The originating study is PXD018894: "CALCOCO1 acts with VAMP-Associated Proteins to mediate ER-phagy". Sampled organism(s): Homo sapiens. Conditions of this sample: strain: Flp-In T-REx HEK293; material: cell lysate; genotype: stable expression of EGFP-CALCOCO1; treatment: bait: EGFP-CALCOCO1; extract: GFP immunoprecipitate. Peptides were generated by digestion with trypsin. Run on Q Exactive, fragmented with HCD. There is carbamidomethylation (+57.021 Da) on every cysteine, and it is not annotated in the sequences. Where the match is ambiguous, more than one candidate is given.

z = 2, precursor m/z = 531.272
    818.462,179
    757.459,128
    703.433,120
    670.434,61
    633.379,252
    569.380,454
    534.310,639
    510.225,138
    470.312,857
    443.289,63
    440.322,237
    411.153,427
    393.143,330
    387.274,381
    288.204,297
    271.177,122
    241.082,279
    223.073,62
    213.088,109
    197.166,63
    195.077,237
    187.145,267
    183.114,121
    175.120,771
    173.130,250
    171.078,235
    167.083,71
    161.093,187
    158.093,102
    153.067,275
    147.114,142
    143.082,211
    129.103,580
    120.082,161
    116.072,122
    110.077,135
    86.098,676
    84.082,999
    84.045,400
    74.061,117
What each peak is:
mz,ion
175.12,y1
288.20,y2
387.27,y3
534.31,y4
633.38,y5
241.08,b2
158.09,y1-NH3
271.18,y2-NH3
470.31,y4-CH4SO
569.38,y5-CH4SO
757.46,y7-CH4SO
223.07,b2-H2O
411.15,b4-H2O
510.23,b5-H2O
84.05,a1
213.09,a2
74.06,imm(T)
86.10,imm(L/I)
Putative IDs:
#1 (-17.03)-QESTVM(+15.99)VLR (99%)
Mods: cyclisation to pyroglutamate on the N-terminus and oxidation on M6; Calculated mass: 1060.5223 Da; Backbone bonds with an ion: 6 of 8; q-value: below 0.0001; Protein match: Poly(U)-binding-splicing factor PUF60 (PUF60, Q9UHX1); Organism: Homo sapiens; Precursor neutral mass: 1060.529 Da; Residues whose order the peaks leave open: Q1-E2, S3-T4